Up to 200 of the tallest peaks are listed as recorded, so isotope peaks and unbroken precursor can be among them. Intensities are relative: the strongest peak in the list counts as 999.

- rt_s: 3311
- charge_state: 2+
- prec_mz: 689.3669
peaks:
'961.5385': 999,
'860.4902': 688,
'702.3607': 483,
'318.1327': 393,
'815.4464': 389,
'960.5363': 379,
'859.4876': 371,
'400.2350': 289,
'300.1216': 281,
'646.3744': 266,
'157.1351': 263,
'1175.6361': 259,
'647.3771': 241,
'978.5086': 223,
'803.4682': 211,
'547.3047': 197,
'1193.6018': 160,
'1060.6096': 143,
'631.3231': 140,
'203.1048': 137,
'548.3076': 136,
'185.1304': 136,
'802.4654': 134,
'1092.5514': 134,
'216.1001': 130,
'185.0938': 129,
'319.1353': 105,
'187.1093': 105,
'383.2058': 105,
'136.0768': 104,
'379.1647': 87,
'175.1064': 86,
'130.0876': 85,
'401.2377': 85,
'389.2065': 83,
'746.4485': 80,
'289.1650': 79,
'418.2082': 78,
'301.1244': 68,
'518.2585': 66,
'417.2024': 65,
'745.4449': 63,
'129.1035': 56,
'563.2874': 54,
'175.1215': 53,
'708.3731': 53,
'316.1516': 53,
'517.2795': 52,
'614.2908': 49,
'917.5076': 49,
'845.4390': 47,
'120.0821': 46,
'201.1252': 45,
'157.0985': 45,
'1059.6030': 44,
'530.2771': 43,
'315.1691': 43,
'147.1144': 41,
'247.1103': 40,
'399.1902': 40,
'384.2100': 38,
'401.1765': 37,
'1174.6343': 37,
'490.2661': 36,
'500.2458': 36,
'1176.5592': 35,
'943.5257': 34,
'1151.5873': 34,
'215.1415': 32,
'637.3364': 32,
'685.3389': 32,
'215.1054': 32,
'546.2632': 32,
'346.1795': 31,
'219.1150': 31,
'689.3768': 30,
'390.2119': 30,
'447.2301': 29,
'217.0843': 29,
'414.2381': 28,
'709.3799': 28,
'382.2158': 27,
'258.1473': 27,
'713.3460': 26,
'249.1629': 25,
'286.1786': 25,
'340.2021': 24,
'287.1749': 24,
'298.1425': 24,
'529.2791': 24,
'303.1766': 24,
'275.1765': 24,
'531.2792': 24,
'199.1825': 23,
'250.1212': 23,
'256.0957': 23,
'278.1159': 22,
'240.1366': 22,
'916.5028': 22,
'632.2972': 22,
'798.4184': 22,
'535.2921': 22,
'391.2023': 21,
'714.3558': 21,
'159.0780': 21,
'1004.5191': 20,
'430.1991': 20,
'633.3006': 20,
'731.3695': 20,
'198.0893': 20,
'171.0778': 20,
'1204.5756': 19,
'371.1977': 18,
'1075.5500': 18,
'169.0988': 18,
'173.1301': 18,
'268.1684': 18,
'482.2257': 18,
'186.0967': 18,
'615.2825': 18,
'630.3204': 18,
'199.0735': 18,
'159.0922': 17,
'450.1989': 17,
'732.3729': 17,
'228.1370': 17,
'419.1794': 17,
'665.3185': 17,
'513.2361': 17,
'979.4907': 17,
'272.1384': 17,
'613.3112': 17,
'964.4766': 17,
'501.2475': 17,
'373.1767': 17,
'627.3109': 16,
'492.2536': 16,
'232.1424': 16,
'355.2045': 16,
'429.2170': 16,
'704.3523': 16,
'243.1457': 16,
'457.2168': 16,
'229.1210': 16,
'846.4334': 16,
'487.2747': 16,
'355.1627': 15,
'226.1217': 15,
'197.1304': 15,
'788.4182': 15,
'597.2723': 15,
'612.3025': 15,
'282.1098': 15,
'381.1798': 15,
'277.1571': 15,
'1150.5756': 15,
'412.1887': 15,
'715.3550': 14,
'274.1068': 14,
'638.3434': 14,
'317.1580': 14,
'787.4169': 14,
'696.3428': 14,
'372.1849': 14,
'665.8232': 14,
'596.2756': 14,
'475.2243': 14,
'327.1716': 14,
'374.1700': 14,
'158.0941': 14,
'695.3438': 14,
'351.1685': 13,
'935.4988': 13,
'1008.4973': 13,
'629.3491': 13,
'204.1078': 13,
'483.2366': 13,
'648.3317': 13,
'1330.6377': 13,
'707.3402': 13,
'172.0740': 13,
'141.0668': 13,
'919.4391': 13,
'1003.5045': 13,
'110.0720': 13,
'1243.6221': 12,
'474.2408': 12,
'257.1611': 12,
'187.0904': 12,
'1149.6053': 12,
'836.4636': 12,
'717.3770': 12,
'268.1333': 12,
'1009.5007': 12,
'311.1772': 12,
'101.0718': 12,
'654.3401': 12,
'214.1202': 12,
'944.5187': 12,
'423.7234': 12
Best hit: AITNYIANVENR
Confidence: secure
Modifications: none
Calculated mass: 1376.7048 Da
Error: +10.5 ppm
Bonds covered: 10 of 11
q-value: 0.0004
Peak assignments: 702.36 = y6, 815.45 = y7, 960.54 = b9, 157.14 = a2, 978.51 = y8, 1193.60 = y10, 631.32 = y5, 185.13 = b2, 1092.55 = y9, 136.08 = imm Y, 379.16 = TNY internal, 289.17 = y2, 418.21 = y3, 563.29 = b5, 175.12 = y1, 517.28 = y4, 614.29 = y5-NH3, 500.25 = y4-NH3, 685.34 = y6-NH3, 546.26 = b5-NH3, 382.22 = b4-H2O, 286.18 = b3, 798.42 = y7-NH3, 535.29 = a5, 391.20 = NYI internal, 268.17 = b3-H2O, 272.14 = y2-NH3, 613.31 = y5-H2O, 501.25 = y4-NH3 13C, 492.25 = ITNY internal, 158.09 = y1-NH3
Likely interfering peptide: TTDVTGGVVFPAGR, charge 2, m/z 688.87; its peaks: 203.10 = b2, 232.14 = y2, 318.13 = b3, 400.24 = y4, 417.20 = b4, 547.30 = y5, 632.30 = b7, 646.37 = y6, 731.37 = b8, 745.44 = y7, 802.47 = y8, 859.49 = y9, 1059.60 = y11, 1174.63 = y12

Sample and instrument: Protease for the digest: trypsin. The instrument in this experiment was Orbitrap Fusion Lumos; ions were fragmented by HCD.